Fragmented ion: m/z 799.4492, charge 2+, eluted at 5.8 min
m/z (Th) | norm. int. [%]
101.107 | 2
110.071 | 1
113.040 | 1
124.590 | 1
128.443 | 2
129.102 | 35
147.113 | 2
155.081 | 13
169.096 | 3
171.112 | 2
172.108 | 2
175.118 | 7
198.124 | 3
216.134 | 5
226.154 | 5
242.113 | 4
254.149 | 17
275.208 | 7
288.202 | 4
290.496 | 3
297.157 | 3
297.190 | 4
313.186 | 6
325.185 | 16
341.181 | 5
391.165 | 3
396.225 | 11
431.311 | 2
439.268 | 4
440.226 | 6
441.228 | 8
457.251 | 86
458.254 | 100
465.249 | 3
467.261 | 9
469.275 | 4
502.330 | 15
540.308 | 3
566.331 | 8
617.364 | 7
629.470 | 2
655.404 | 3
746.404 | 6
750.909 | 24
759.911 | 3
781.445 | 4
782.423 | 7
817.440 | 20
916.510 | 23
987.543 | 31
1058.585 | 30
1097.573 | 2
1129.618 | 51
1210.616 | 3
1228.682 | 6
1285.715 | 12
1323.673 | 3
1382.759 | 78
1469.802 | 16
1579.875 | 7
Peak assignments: y1 at 147.113; y2 at 275.208; y5 at 502.330; y6 at 617.364; y7 at 746.404; y8 at 817.440; y9 at 916.510; y10 at 987.543; y11 at 1058.585; y12 at 1129.618; y13 at 1228.682; y14 at 1285.715; y15 at 1382.759; y16 at 1469.802; b2 at 216.134; b3 at 313.186; b5 at 469.275; b6 at 540.308; b9 at 781.445; b14 at 1210.616; b15 at 1323.673; y1-H2O at 129.102; b2-H2O at 198.124; a1 at 101.107; int(PG) at 155.081; int(VA) at 171.112; int(SPG) at 242.113; int(PGV) at 254.149; int(PGVA) at 325.185; int(SPGV) at 341.181; int(PGVAA) at 396.225; int(PGVAAA) at 467.261
Putative IDs:
#1 KSPGVAAAVAEDGGLKK: 0.99
Modifications: none; Theoretical neutral mass: 1596.8835 Da; Cleavages seen: 15 of 16; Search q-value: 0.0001

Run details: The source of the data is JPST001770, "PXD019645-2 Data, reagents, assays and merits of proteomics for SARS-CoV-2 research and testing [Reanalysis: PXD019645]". Protease for the digest: trypsin. These spectra were measured on Orbitrap Fusion Lumos.